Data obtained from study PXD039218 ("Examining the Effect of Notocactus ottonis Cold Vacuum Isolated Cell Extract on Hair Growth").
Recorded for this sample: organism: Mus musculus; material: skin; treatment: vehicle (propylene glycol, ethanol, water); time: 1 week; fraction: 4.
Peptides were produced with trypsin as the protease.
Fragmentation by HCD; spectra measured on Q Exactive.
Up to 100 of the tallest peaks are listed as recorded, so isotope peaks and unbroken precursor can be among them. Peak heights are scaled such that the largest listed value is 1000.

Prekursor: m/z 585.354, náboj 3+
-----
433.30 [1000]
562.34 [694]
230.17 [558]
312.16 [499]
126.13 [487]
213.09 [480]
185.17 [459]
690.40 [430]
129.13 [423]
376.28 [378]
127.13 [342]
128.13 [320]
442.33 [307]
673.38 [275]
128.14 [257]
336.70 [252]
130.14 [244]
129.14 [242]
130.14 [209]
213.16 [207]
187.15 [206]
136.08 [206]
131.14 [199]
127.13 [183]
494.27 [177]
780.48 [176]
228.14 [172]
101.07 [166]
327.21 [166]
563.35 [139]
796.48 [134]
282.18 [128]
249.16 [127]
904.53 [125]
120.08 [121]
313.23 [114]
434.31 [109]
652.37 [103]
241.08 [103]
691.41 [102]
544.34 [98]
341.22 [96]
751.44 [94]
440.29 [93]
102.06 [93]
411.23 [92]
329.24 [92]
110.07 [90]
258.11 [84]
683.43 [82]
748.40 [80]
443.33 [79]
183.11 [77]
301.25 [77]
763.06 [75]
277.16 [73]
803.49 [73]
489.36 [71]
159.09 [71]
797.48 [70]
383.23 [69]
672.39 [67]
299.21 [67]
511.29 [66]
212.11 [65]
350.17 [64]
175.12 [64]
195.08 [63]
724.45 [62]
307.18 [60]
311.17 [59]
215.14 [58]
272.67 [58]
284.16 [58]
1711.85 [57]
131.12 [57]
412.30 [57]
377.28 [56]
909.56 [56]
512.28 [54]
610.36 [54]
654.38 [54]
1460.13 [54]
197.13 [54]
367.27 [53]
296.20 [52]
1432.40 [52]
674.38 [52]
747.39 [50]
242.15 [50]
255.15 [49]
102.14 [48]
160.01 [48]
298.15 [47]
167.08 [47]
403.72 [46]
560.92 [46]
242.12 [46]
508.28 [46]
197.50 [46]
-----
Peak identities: 433.30 -> y2+; 562.34 -> y3+; 230.17 -> intact tag; 312.16 -> int PDV; 126.13 -> reporter ion; 185.17 -> a2+; 690.40 -> y4+; 129.13 -> reporter ion; 376.28 -> y1+; 127.13 -> reporter ion; 128.13 -> reporter ion; 673.38 -> y4-NH3+; 128.14 -> reporter ion; 336.70 -> y4-H2O++; 130.14 -> reporter ion; 129.14 -> reporter ion; 130.14 -> reporter ion; 213.16 -> b2+; 131.14 -> reporter ion; 127.13 -> reporter ion; 228.14 -> int LGG; 101.07 -> imm(Q); 327.21 -> b4+; 563.35 -> y3+ isotope; 904.53 -> y6+; 434.31 -> y2+ isotope; 652.37 -> b7+; 691.41 -> y4+ isotope; 544.34 -> y3-H2O+; 341.22 -> int LGGL; 751.44 -> b8+; 440.29 -> b5+; 102.06 -> imm(E); 411.23 -> int PDVV; 803.49 -> y5+; 672.39 -> y4-H2O+; 299.21 -> a4+; 272.67 -> y3-H2O++; 412.30 -> a5+; 377.28 -> y1+ isotope; 512.28 -> int PDVVT; 674.38 -> y4-NH3+ isotope
Candidate: VLGGLPDVVTIQEGK(tmt)
Confidence: 0.99
Could also be: none close
Mods: a TMT 6/10/11-plex tag on K15
Formula: C76[13C]4H137N18[15N]O24
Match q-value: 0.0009
Protein: Myomesin-1 (Myom1, Q62234)
Residues whose order the peaks leave open: V1-L2, P6-D7